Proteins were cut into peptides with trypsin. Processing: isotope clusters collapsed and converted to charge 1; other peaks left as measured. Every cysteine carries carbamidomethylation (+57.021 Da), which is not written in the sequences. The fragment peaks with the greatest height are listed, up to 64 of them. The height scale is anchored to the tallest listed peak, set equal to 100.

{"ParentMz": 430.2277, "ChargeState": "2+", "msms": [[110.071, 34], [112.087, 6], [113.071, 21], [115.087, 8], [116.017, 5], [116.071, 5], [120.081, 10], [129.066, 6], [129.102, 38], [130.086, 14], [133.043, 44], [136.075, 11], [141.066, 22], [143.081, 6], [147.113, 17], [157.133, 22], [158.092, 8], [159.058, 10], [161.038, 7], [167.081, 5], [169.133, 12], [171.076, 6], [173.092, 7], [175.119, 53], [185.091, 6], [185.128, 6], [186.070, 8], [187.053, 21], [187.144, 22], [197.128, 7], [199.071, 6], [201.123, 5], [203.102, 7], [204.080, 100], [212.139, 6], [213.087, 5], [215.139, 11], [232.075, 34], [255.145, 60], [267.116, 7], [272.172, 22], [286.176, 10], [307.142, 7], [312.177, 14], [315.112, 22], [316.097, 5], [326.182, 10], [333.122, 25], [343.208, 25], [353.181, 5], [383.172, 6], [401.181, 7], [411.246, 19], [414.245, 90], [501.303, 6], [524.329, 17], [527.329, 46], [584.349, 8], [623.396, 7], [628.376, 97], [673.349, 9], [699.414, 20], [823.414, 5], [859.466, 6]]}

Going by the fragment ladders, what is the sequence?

The precursor sits at m/z 430.2277 with charge 2+, so the neutral mass is 858.441 Da.

y fragments, read from the C-terminus, starting with one water and one proton (19.018):
y1 175.119: +156.101 = R
y2 272.172: +97.053 = P
y3 343.208: +71.036 = A
y4 414.245: +71.037 = A
y5 527.329: +113.084 = L/I
y6 628.376: +101.047 = T
y7 699.414: +71.038 = A
Taking the last y ion from MH+ leaves 160.03 = C(+57.02)

b-ion ladder, read starting at the N-terminus, from a single proton (1.007):
b2 232.075: +231.068 = a gap that may be A + C(+57.02) (this step gives no order)
b3 333.122: +101.047 = T

Peptide matched to the spectrum: CATLAAPR, computed mass 858.438 Da. Caveat: nothing in these steps tells L from I.

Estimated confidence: firm, 99%
Peak labels:
112.087 immonium R-NH3
115.087 internal AA-CO
133.043 a1
143.081 internal AA
157.133 internal LA-CO
158.092 y1-NH3
173.092 internal AT
175.119 y1
185.128 internal LA
187.144 internal TL-CO
197.128 internal TL-H2O
204.080 a2
215.139 internal TL
232.075 b2
255.145 y2-NH3
272.172 y2
286.176 internal ATL
315.112 b3-H2O
326.182 y3-NH3
333.122 b3
343.208 y3
414.245 y4
527.329 y5
628.376 y6
699.414 y7